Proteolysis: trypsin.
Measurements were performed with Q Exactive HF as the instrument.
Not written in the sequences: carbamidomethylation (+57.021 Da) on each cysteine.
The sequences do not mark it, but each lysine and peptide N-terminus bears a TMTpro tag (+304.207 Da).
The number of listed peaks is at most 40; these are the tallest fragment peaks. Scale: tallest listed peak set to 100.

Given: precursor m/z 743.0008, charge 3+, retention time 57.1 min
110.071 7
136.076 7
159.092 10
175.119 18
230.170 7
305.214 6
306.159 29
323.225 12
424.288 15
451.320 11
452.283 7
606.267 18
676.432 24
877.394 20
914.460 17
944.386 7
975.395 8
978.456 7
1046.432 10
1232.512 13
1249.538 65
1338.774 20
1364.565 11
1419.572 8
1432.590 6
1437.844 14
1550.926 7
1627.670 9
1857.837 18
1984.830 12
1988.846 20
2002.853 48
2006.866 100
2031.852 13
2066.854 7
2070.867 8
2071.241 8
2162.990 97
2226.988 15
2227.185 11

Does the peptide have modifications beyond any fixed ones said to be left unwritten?
Affirmative: oxidation on M2.

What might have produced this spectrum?
FM[+15.9949]YTDWADRDNGEMR (99%)

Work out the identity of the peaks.
136.076 (imm(Y)), 159.092 (imm(W)), 175.119 (y1), 305.214 (intact tag), 306.159 (y2), 424.288 (a1), 452.283 (b1), 606.267 (y5), 877.394 (y7), 914.460 (b5-CH4SO), 975.395 (y8-NH3), 978.456 (b5), 1046.432 (y9-NH3), 1232.512 (y10-NH3), 1249.538 (y10), 1364.565 (y11), 1857.837 (b13-CH4SO), 2226.988 (prec)

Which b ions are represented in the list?
b1 and b5.

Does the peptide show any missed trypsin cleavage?
1 in total, after R9.

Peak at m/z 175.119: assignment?
Identity of m/z 175.119: y1 - the last residue (R), charge 1+.

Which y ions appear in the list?
y1, y2, y5, y7, y10 and y11.